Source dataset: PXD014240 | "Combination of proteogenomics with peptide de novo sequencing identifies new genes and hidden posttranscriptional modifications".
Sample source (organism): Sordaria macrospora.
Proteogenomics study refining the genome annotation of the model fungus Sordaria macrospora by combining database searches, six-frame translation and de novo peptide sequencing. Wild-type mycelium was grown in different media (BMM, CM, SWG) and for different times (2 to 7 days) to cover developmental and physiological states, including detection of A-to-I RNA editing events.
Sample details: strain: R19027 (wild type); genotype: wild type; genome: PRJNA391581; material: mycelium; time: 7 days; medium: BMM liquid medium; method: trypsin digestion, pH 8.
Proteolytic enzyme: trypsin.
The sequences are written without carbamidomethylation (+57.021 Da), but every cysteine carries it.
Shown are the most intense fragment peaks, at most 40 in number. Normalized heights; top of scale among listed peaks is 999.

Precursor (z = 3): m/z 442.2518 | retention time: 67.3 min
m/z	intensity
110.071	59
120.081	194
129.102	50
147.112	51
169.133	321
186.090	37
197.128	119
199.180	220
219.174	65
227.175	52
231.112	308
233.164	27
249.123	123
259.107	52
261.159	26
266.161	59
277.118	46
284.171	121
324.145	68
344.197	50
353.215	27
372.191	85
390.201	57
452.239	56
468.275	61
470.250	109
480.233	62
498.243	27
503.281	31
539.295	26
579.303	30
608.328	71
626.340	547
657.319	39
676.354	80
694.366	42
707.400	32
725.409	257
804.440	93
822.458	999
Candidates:
  EFIIPVGVWHK	99%
Calculated mass: 1323.7339 Da
Mass error: -0.3 ppm
Share of listed intensity explained: 83%
Bond coverage: 8 of 10
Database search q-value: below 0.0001
Neutral mass: 1323.734 Da
Residues the ladder does not order: E1-F2, G7-V8
Fragment matches: imm. H (110.071); imm. F (120.081); y1-18 (129.102); y1 (147.112); internal PV-28 (169.133); internal PV (197.128); internal II-28 (199.180); internal II (227.175); internal FI-28 (233.164); a2 (249.123); b2-18 (259.107); internal FI (261.159); y2-18 (266.161); b2 (277.118); y2 (284.171); internal WH (324.145); internal PVGV (353.215); b3-18 (372.191); b3 (390.201); y3-18 (452.239); y8^2 (468.275); y3 (470.250); internal GVWH (480.233); b4 (503.281); internal PVGVW (539.295); y5 (626.340); internal PVGVWH (676.354); y6 (725.409); y7 (822.458)